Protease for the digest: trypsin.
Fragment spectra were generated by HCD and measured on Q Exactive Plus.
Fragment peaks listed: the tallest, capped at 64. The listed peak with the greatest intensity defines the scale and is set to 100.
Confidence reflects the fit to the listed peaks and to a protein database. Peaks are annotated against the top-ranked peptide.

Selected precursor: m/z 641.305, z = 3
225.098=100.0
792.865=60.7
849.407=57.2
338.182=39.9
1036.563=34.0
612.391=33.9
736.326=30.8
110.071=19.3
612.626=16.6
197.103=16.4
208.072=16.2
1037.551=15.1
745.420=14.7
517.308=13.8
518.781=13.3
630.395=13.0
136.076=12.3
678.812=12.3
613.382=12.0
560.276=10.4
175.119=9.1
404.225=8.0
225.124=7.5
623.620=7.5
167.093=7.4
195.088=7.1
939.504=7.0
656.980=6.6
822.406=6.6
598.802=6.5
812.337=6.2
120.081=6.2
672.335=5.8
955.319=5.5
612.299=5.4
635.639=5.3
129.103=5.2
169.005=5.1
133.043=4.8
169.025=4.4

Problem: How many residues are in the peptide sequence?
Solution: Residues: 16.

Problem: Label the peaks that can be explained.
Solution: y1 = 175.119, y4 = 404.225, y5 = 517.308, y6 = 630.395, y7 = 745.420, y8 = 939.504, y9 = 1036.563, y9++ = 518.781, y10++ = 598.802, y11++ = 678.812, y12++ = 736.326, y13++ = 792.865, y14++ = 849.407, y15+++ = 612.299, b2 = 225.098, b3 = 338.182, y6-H2O = 612.391, a2 = 197.103, imm H = 110.071, imm C(cam) = 133.043

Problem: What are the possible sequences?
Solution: {"SHLLDC[Carbamidomethyl]C[Carbamidomethyl]PH[Carbamidomethyl]DILAGTR": "90%"}